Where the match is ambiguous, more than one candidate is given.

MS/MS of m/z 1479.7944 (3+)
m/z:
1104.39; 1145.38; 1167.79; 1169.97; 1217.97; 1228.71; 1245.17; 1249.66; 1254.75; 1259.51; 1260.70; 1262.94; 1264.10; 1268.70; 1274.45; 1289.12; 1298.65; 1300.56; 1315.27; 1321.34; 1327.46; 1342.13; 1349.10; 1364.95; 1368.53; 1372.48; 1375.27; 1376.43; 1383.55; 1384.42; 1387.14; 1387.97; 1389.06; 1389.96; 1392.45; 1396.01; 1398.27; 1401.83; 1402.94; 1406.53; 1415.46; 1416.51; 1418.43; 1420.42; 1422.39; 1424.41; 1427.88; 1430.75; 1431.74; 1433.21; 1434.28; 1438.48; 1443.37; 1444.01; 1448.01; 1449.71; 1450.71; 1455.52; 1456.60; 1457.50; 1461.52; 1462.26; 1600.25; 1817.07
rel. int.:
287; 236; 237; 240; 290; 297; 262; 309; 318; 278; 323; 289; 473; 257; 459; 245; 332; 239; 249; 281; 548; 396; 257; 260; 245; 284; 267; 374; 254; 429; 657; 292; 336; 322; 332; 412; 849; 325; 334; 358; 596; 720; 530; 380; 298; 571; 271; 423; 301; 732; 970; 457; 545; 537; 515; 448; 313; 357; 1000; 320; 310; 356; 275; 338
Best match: IQFNDLQSLLCATLQNVLRKVQHQDALQISDVVM(ox)ASLLR
ID confidence: very low, 25%
Other candidates: none of these - moderate, 75%
Matched peaks: 1264.10 [b22 2+]; 1268.70 [y22 2+]; 1375.27 [y24 2+]; 1817.07 [b32 2+]

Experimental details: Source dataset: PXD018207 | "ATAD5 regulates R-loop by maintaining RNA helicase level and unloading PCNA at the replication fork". Sample origin: Homo sapiens. The sample: strain: HEK293T; material: nuclear extract; treatment: bait Strep-tagII-ATAD5; extract: Strep-Tactin pull-down. The digestion used trypsin. The fragmentation method was CID, and the measurements were made on Orbitrap Fusion Lumos. Fragment masses are of low resolution, good to about 0.5 m/z.